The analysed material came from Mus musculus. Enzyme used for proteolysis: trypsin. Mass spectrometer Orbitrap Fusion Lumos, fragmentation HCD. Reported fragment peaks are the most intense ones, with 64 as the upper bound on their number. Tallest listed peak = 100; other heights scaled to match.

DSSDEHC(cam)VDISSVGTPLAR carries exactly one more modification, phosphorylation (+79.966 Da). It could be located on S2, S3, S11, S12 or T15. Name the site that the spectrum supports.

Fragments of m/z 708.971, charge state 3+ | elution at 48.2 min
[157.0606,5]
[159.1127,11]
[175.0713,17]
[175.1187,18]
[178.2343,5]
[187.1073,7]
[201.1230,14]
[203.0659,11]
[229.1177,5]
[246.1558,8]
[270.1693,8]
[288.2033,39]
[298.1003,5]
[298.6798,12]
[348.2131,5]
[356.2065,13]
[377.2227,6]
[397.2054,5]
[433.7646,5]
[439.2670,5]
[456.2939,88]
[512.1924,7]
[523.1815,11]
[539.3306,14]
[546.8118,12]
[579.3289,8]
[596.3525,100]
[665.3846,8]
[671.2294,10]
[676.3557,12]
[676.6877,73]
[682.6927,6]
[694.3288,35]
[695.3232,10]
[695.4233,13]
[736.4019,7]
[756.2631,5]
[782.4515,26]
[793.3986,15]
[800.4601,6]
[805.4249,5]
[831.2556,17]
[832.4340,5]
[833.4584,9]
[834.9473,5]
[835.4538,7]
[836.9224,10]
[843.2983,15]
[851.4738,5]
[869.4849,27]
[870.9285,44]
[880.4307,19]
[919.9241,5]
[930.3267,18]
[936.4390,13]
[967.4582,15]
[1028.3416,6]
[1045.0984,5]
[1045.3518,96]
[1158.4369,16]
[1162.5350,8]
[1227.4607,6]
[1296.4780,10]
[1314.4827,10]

Compatible with y7²⁺ at 397.2054, y6 at 694.3288 and y7 at 793.3986: T15. Not compatible: S12. What is seen for y6 at 694.3288, y7 at 793.3986 and y8 at 880.4307 fits T15 and does not fit S11. T15, not S3, is consistent with y6 at 694.3288, y8 at 880.4307 and b9 at 1045.3518. Modified at T15: DSSDEHC(cam)VDISSVGT(ph)PLAR.

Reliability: very strong, 99%
Peak annotations:
  159.11 int. SV-CO
  175.07 a2
  175.12 y1
  187.11 int. SV
  201.12 int. IS
  203.07 b2
  229.12 int. DI
  246.16 y2
  270.17 y5-H3PO4²⁺
  298.68 y6-H3PO4²⁺
  348.21 y7-H3PO4²⁺
  397.21 y7²⁺
  439.27 y4-NH3
  456.29 y4
  512.19 int. HC(cam)VD
  523.18 b9²⁺
  539.33 y5-H3PO4
  596.35 y6-H3PO4
  671.23 b6
  694.33 y6
  695.42 y7-H3PO4
  782.45 y8-H3PO4
  793.40 y7
  831.26 b7
  869.48 y9-H3PO4
  880.43 y8
  930.33 b8
  967.46 y9
  1045.35 b9
  1158.44 b10
  1227.46 b11-H2O
  1314.48 b12-H2O